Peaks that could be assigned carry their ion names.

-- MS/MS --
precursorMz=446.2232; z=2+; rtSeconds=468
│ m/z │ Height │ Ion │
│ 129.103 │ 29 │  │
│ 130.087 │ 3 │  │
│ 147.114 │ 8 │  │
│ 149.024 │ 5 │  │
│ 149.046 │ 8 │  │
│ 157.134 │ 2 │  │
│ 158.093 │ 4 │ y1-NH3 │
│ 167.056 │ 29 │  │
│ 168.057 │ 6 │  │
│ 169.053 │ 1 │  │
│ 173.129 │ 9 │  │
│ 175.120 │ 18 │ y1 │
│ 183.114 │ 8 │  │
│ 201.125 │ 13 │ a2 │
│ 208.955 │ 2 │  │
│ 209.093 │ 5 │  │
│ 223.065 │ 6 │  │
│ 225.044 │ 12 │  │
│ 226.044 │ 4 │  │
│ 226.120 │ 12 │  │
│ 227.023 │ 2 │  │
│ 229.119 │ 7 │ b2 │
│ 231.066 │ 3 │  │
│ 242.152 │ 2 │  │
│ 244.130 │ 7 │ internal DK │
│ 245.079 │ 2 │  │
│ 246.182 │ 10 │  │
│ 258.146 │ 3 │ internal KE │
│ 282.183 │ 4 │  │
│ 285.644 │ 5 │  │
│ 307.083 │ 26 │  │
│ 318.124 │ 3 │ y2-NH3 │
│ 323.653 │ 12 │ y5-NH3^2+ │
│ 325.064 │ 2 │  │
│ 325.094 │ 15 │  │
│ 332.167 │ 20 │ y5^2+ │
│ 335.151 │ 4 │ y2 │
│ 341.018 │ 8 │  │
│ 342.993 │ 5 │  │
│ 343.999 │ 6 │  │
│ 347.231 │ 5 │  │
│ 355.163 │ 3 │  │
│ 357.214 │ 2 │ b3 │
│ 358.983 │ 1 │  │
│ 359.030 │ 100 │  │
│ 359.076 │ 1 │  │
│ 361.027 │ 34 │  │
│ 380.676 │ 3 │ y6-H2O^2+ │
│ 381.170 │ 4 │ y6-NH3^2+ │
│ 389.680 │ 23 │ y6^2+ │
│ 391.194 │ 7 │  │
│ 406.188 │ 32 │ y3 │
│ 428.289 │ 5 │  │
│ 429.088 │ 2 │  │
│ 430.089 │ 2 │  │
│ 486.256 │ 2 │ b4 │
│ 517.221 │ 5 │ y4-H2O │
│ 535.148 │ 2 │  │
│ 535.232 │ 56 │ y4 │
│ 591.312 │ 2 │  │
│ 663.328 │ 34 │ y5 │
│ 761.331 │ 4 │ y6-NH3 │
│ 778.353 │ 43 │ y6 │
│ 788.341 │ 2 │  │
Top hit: IDKEAC(+57.02)R (confidence 99%)
Monoisotopic mass: 890.4280 Da | Mass error: +4.3 ppm | Matched intensity: 43% | From protein: Coactosin-like protein (COTL1, Q14019) | Location: 5-11 | Organism: Homo sapiens | Residues whose order the peaks leave open: none

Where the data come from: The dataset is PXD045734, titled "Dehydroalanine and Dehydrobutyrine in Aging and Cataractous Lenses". Source species: Homo sapiens. Lens regions homogenized and split into water-soluble, urea-soluble and urea-insoluble fractions; reduced, alkylated, trypsin-digested, STAGE-tip cleaned; nanoLC C18 90-min gradient, Q Exactive Plus, data-dependent HCD MS/MS. Experimental condition: material: lens fiber cells; extract: urea-insoluble fraction; lens region: inner nucleus. Protein cleavage by trypsin. Fragmentation used: HCD.